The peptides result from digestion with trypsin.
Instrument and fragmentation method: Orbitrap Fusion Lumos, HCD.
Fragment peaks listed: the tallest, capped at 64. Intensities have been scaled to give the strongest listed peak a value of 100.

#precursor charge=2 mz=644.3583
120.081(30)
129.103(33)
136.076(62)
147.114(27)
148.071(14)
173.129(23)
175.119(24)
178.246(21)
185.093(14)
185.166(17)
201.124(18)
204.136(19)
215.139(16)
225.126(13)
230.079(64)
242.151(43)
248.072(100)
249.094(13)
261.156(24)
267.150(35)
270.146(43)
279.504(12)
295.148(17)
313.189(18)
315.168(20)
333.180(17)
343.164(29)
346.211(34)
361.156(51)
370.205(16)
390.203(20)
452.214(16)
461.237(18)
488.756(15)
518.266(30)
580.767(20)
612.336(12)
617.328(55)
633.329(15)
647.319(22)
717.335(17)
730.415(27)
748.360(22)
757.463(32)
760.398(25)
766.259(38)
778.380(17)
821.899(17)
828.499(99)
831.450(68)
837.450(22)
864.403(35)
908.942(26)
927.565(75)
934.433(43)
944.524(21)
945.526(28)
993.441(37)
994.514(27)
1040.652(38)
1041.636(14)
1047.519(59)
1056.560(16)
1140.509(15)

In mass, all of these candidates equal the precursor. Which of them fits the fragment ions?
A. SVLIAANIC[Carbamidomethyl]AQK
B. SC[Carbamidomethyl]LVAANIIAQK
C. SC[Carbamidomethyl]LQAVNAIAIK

The peptide is SC[Carbamidomethyl]LVAANIIAQK (B). Matched b and y ions stand at 2 for A, 8 for B and 5 for C.

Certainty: 99%
Fragment annotation: y(1)-H2O at 129.10, y(1) at 147.11, int VAA at 242.15, b(2) at 248.07, int IAQ at 313.19, y(3) at 346.21, b(3) at 361.16, y(7) at 757.46, y(8) at 828.50, y(9) at 927.57, y(10) at 1040.65